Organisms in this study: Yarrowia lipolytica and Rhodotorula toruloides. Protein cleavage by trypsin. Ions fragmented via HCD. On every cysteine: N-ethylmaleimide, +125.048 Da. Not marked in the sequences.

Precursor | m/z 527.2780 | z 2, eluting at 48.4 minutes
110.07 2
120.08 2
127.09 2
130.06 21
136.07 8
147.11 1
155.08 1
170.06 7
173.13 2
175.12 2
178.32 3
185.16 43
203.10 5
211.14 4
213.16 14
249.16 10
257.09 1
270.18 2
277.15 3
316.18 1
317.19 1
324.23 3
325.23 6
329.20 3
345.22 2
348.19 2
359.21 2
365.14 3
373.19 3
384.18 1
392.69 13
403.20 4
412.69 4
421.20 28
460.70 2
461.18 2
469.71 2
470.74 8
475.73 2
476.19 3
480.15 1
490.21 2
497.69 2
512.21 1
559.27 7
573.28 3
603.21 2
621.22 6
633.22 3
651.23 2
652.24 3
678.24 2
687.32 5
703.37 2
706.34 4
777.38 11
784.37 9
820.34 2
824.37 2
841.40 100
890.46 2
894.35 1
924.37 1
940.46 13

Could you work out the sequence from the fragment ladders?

The precursor ion (m/z 527.2780, charge 2+) has a neutral mass of 1052.541 Da.

y series, reading in from the C-terminus, initial value water plus a proton (19.018):
y1 175.12: +156.10 = R
y3 345.22: +170.10 = possibly A + V, or G + L/I
y4 573.28: +228.06 = C(+125.05)
y5 687.32: +114.04 = N
y6 784.37: +97.05 = P
y7 841.40: +57.03 = G
y8 940.46: +99.06 = V
Last y ion to whole peptide (MH+): 113.09 = L/I

The b series is read from the N-terminus and starts from a proton (1.007):
b2 213.16: +212.15 = possibly L/I + V
b3 270.18: +57.02 = G

These singly charged ions give only part of the sequence: LVGPNC<gap 170.10>R. I and L are not distinguished.

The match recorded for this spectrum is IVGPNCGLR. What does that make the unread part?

Gap 170.10 -> GL (170.106)
Its calculated mass is 1052.544 Da, and the precursor gives 1052.541.

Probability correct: 99%
Ions assigned:
175.12	y1
345.22	y3
573.28	y4
687.32	y5
784.37	y6
392.69	y6++
841.40	y7
421.20	y7++
940.46	y8
470.74	y8++
213.16	b2
270.18	b3
384.18	y6-NH3++
824.37	y7-NH3
412.69	y7-NH3++
185.16	a2
127.09	int(GP-CO)
155.08	int(GP)